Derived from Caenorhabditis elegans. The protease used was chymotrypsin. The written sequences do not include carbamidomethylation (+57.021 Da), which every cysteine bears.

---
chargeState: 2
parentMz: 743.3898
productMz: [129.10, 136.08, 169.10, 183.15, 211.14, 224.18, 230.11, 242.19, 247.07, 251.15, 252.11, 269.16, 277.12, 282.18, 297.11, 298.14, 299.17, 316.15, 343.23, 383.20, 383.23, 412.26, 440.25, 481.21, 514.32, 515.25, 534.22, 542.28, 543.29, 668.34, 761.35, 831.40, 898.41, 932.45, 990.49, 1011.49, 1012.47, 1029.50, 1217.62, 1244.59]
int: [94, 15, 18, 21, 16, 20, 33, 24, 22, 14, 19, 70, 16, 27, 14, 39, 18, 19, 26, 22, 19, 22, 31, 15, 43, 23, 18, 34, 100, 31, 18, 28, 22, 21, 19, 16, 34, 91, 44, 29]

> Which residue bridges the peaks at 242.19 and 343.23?
A residue mass of 101.05, that of threonine (T), matches the observed gap of 101.04.

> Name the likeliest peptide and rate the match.
1. KLTNPTYGDLNHL - 0.99

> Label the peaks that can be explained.
- 269.16: y2
- 383.20: y3
- 668.34: y6
- 831.40: y7
- 932.45: y8
- 1029.50: y9
- 515.25: y9^2
- 1244.59: y11
- 242.19: b2
- 343.23: b3
- 990.49: b9
- 1217.62: b11
- 251.15: y2-H2O
- 1011.49: y9-H2O
- 1012.47: y9-NH3
- 224.18: b2-H2O
- 440.25: b4-NH3
- 543.29: b10-H2O^2
- 252.11: int NH
- 534.22: int PTYGD
- 136.08: imm(Y)